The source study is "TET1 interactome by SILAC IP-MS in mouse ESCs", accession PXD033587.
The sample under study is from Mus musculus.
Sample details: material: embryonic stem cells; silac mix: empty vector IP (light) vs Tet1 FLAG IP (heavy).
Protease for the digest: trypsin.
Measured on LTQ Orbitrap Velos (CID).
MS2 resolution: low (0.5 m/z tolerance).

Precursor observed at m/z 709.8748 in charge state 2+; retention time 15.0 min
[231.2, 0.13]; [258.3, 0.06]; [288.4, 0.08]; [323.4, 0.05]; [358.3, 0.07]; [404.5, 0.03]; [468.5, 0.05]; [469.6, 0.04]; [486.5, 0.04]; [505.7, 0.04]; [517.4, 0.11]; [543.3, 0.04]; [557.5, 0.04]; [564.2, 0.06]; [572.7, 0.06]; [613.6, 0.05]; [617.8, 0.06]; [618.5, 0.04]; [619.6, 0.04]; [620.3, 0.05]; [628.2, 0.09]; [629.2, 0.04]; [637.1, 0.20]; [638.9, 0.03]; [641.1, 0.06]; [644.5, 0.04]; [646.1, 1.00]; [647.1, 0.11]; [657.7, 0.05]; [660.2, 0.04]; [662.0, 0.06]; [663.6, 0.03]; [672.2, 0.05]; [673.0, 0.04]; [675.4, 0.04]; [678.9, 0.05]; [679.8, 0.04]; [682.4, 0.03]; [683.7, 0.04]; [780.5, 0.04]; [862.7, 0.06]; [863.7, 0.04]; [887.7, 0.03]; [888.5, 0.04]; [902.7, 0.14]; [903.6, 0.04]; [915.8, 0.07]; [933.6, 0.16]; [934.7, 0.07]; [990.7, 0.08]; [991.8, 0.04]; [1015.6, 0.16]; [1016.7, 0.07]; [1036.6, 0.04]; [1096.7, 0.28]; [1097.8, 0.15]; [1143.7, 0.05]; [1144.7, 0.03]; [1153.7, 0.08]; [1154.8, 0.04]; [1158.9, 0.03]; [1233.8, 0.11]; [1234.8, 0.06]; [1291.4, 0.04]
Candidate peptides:
* [Carbamidomethyl]-KHYASEEIKEK, likely
* K[Carbamidomethyl]HYASEEIKEK, long shot
* KH[Carbamidomethyl]YASEEIKEK, long shot
The doubt is over which residue is modified.
Source protein: Spectrin beta chain, non-erythrocytic 1 (Sptbn1, Q62261); Protein positions: 1981-1991; Protein's organism: Mus musculus; Neutral mass: 1417.735 Da
Matched peaks for the leading candidate: 404.5 = y3 | 517.4 = y4 | 646.1 = y5 | 862.7 = y7 | 933.6 = y8 | 1096.7 = y9 | 1233.8 = y10 | 323.4 = b2 | 486.5 = b3 | 557.5 = b4 | 644.5 = b5 | 902.7 = b7 | 1015.6 = b8 | 1143.7 = b9 | 637.1 = b10²⁺ | 258.3 = y2-H2O | 468.5 = b3-H2O | 647.1 = y5+i | 863.7 = y7+i | 903.6 = b7+i | 934.7 = y8+i | 1016.7 = b8+i | 1097.8 = y9+i | 1144.7 = b9+i | 1234.8 = y10+i